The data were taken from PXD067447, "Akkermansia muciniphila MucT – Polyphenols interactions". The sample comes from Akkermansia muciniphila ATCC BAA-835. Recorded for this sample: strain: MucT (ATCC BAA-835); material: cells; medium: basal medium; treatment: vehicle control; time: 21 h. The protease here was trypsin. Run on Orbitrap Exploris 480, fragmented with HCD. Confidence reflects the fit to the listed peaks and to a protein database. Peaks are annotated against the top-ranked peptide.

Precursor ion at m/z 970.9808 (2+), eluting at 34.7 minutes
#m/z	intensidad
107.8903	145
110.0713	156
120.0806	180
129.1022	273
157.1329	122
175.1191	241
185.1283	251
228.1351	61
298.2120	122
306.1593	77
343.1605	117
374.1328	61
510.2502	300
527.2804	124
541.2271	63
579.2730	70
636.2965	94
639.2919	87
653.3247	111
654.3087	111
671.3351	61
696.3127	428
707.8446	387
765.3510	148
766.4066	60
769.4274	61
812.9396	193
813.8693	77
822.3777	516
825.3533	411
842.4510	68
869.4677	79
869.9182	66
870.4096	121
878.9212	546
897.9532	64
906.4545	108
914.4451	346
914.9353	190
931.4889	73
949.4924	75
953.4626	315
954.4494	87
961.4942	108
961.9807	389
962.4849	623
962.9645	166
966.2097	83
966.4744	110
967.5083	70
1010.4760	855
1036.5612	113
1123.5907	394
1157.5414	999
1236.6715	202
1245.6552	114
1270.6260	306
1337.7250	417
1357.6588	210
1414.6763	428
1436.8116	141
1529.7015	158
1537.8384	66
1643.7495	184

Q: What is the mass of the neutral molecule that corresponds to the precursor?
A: From (m/z − 1.00728) × 2 we get 1939.947 Da.

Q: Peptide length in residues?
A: Residue count: 18.

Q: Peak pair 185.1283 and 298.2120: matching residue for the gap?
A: Spacing 113.0837 -> leucine or isoleucine (L/I), residue mass 113.0841.

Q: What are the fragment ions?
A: y10 1157.5414, y9 1010.4760, parent-H2O(2+) M+1 962.4849, y16(2+) 878.9212, y15(2+) 822.3777, y6 696.3127, y13 1414.6763, y7 825.3533, parent-H2O(2+) 961.9807, y13(2+) 707.8446, y17(2+) 914.4451, y11 1270.6260, y4 510.2502, b2 185.1283, y1 175.1191, y12 1357.6588, y15 1643.7495, F immonium 120.0806, y14 1529.7015, y14(2+) 765.3510, b5 527.2804, a2 157.1329, b3 298.2120, y16-NH3(2+) 870.4096, int. LND 343.1605, b12 1245.6552, b7-H2O 653.3247, b7-NH3 654.3087, y5 639.2919, y2 306.1593, y15-NH3(2+) 813.8693, b9 931.4889, y10(2+) 579.2730, y16-H2O(2+) 869.9182, int. LN 228.1351, int. NDGS 374.1328, b7 671.3351, b8-H2O 766.4066

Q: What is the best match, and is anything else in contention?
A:
1. LALNDGSIFGKEGEGFMR [99%]
Further peaks fit a co-eluting peptide: FGISTVTISSWMKASKAK (2+), giving y9 1036.5612, y10 1123.5907, y11 1236.6715, y12 1337.7250, y14 1537.8384